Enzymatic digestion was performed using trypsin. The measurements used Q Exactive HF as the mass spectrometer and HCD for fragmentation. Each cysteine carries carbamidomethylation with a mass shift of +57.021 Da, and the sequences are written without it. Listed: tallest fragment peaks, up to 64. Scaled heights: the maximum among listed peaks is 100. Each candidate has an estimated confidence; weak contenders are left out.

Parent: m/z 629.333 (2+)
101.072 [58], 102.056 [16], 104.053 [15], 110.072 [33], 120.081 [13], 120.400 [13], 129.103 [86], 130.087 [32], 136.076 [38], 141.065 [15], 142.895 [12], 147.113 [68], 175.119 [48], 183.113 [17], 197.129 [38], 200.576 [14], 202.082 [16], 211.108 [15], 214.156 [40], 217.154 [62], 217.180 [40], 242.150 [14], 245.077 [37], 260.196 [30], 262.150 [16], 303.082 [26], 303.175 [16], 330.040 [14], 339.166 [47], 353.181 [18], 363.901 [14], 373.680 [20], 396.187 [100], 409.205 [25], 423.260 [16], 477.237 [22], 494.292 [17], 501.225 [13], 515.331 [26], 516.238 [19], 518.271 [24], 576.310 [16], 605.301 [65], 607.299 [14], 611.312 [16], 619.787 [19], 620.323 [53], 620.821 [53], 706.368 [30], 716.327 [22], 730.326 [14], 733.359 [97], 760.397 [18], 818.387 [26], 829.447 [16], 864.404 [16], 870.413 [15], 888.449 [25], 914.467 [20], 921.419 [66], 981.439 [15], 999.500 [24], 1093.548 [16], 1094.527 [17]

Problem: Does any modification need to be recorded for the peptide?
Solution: None to report.

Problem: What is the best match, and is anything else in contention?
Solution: QLQQEHAYLK
Estimated confidence: 99%

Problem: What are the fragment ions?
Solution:
101.07 → a1
102.06 → immonium E
110.07 → immonium H
129.10 → y1-H2O
130.09 → y1-NH3
136.08 → immonium Y
147.11 → y1
214.16 → a2
242.15 → b2
260.20 → y2
353.18 → b3-NH3
373.68 → b6-H2O++
409.21 → b7-H2O++
423.26 → y3
494.29 → y4
620.32 → parent-H2O++
620.82 → parent-NH3++
760.40 → y6
818.39 → b7-NH3
888.45 → y7
981.44 → b8-NH3
999.50 → y8-NH3
1093.55 → b9-H2O
1094.53 → b9-NH3